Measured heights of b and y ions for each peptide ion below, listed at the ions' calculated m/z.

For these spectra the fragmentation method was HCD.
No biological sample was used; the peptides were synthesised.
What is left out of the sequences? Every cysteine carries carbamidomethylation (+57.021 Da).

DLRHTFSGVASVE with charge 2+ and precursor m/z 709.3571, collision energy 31
(148.060,41%) y1+
(229.118,6%) b2+
(247.129,43%) y2+
(334.161,6%) y3+
(385.219,8%) b3+
(405.198,12%) y4+
(429.217,10%) b7++
(457.728,69%) b8++
(507.262,96%) b9++
(522.278,6%) b4+
(542.780,100%) b10++
(586.296,71%) b11++
(623.326,10%) b5+
(635.831,6%) b12++
(770.394,18%) b6+
(857.426,6%) b7+
(914.448,24%) b8+
(1013.516,31%) b9+
(1084.553,31%) b10+
(1171.585,18%) b11+

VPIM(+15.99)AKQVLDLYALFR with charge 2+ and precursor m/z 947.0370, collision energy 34
(175.119,23%) y1+
(197.128,42%) b2+
(310.213,16%) b3+
(322.187,11%) y2+
(435.271,10%) y3+
(457.248,20%) b4+
(506.309,17%) y4+
(528.285,14%) b5+
(656.380,12%) b6+
(669.372,19%) y5+
(683.398,9%) y11++
(718.917,6%) y12++
(782.456,80%) y6+
(784.439,12%) b7+
(792.434,17%) y13++
(848.976,5%) y14++
(883.507,6%) b8+
(897.483,71%) y7+
(996.591,3%) b9+
(1010.567,67%) y8+
(1109.635,65%) y9+
(1111.618,5%) b10+
(1224.702,3%) b11+
(1237.694,100%) y10+
(1365.789,47%) y11+
(1387.765,3%) b12+
(1436.826,44%) y12+
(1458.802,2%) b13+
(1583.861,4%) y13+
(1696.945,4%) y14+

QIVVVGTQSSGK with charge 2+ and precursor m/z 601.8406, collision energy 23
(147.113,11%) y1+
(242.150,36%) b2+
(341.218,22%) b3+
(378.198,5%) y4+
(431.735,8%) y9++
(440.287,15%) b4+
(506.257,7%) y5+
(539.355,9%) b5+
(607.305,7%) y6+
(664.326,100%) y7+
(763.394,63%) y8+
(862.463,38%) y9+
(961.531,52%) y10+

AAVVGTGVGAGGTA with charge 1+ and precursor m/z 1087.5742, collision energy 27
(191.103,3%) y2+
(242.150,43%) b3+
(341.218,23%) b4+
(376.183,10%) y5+
(398.240,21%) b5+
(433.204,62%) y6+
(499.287,24%) b6+
(532.273,43%) y7+
(556.309,100%) b7+
(589.294,68%) y8+
(655.377,83%) b8+
(690.342,32%) y9+
(712.399,44%) b9+
(747.363,90%) y10+
(783.436,48%) b10+
(840.457,20%) b11+
(846.432,48%) y11+
(897.479,15%) b12+
(945.500,8%) y12+
(998.527,22%) b13+

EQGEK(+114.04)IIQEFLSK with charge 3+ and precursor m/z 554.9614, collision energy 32
(147.113,13%) y1+
(234.145,60%) y2+
(258.108,26%) b2+
(315.130,2%) b3+
(343.659,1%) b5++
(347.229,30%) y3+
(376.203,6%) y6++
(400.201,1%) b6++
(432.745,12%) y7++
(444.173,3%) b4+
(456.743,1%) b7++
(494.297,42%) y4+
(610.356,13%) y9++
(623.340,61%) y5+
(674.877,2%) y10++
(703.388,8%) y11++
(751.398,100%) y6+
(799.394,11%) b6+
(864.483,55%) y7+
(912.479,3%) b7+
(977.567,13%) y8+

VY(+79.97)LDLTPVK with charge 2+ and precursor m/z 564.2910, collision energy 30
(147.113,30%) y1+
(246.181,6%) y2+
(343.105,100%) b2+
(343.234,81%) y3+
(444.282,18%) y4+
(456.189,13%) b3+
(557.366,22%) y5+
(571.216,25%) b4+
(672.393,34%) y6+
(684.300,8%) b5+
(785.348,8%) b6+
(785.477,80%) y7+
(882.401,3%) b7+
(1028.506,54%) y8+

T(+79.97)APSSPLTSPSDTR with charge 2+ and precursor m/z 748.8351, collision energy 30
(276.167,41%) y2+
(391.194,2%) y3+
(487.251,15%) y9++
(530.767,8%) y10++
(575.278,22%) y5+
(622.810,100%) y12++
(658.328,21%) y13++
(662.310,22%) y6+
(763.358,24%) y7+
(876.442,9%) y8+
(973.495,97%) y9+
(1060.527,25%) y10+
(1147.559,52%) y11+
(1244.612,24%) y12+
(1315.649,5%) y13+